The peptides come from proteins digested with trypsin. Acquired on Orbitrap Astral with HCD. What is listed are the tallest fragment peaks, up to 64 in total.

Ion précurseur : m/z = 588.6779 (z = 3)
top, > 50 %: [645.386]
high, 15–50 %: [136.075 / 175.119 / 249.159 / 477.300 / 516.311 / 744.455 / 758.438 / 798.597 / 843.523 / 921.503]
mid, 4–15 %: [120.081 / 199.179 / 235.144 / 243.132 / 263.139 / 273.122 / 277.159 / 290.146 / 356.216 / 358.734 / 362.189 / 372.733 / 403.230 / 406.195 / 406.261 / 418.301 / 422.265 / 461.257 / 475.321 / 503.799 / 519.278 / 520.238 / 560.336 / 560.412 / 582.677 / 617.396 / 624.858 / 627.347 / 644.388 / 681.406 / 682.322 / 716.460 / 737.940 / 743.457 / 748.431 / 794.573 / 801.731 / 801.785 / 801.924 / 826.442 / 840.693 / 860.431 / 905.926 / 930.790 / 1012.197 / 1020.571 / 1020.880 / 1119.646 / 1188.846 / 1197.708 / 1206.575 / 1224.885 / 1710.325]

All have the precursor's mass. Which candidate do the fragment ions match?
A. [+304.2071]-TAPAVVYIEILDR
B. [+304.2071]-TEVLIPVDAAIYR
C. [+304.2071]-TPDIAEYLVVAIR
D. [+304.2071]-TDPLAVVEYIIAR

A, that is, [+304.2071]-TAPAVVYIEILDR. b and y ions with a match: 14 for A, 2 for B, 2 for C and 2 for D.

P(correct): 0.99
Fragment annotation:
- 136.08: imm Y
- 175.12: y1
- 235.14: int(VY-CO)
- 243.13: int(IE)
- 263.14: int(VY)
- 273.12: y2-NH3
- 290.15: y2
- 356.22: int(IEI)
- 403.23: y3
- 406.20: int(YIE)
- 406.26: b1
- 461.26: y7²⁺
- 477.30: b2
- 516.31: y4
- 519.28: int(YIEI)
- 582.68: precursor-H2O³⁺
- 617.40: a4
- 627.35: y5-H2O
- 645.39: b4
- 716.46: a5
- 744.46: b5
- 758.44: y6
- 843.52: b6
- 921.50: y7
- 1020.57: y8
- 1119.65: y9